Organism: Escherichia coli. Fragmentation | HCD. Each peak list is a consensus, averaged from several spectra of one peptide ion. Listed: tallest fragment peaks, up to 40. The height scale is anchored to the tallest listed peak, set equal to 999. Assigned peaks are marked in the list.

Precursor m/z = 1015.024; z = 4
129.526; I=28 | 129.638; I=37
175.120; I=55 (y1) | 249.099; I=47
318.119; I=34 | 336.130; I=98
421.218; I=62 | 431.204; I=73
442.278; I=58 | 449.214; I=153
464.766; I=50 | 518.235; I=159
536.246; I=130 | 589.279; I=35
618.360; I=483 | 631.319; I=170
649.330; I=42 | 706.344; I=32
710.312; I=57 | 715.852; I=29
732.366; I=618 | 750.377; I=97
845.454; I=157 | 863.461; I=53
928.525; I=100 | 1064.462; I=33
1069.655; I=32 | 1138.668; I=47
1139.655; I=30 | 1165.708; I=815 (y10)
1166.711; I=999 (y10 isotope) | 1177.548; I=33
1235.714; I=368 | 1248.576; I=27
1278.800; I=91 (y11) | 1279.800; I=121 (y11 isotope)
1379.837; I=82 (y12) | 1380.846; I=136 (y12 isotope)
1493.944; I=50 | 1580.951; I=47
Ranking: {"HGSNAGN(+0.98)GGAVHSDEIASHGRQHSLSLTLPPLATIWLVR": "about even", "HGSN(+0.98)AGNGGAVHSDEIASHGRQHSLSLTLPPLATIWLVR": "less likely"}
The doubt is over which residue is modified.